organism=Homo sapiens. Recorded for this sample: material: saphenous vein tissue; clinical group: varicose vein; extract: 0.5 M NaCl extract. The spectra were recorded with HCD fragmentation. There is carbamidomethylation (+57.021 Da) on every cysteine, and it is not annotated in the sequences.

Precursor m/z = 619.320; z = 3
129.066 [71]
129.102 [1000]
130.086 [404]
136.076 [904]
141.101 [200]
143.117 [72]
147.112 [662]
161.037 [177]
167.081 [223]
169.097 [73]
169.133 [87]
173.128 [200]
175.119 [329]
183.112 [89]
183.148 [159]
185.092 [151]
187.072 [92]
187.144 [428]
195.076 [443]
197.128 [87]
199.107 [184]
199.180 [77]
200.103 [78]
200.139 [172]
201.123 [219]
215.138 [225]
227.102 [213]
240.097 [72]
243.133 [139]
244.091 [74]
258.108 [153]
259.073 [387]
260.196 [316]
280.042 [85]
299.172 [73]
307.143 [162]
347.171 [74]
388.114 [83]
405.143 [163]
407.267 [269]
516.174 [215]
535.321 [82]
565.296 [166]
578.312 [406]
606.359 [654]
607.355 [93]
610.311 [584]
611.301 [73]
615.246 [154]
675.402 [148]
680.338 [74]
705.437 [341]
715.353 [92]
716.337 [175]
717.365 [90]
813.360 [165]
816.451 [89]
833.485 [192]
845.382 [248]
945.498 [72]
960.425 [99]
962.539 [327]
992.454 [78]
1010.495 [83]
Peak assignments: 147.112 y1 +K; 260.196 y2 +L; 407.267 y3 +F; 535.321 y4 +Q; 606.359 y5 +A; 705.437 y6 +V; 833.485 y7 +Q; 962.539 y8 +E; 129.102 y1-H2O; 130.086 y1-NH3; 816.451 y7-NH3; 945.498 y8-NH3; 716.337 b12-H2O 2+; 299.172 int. QVA; 347.171 int. AQF
Match: [+42.0106]-SMVFKQMEQVAQFLK - firm, 99%
Monoisotopic mass: 1854.9372 Da
Matched intensity: 34%
From protein: Transgelin (TAGLN, Q01995)
Residues: 85-99
Order not shown by the fragments: S1-M7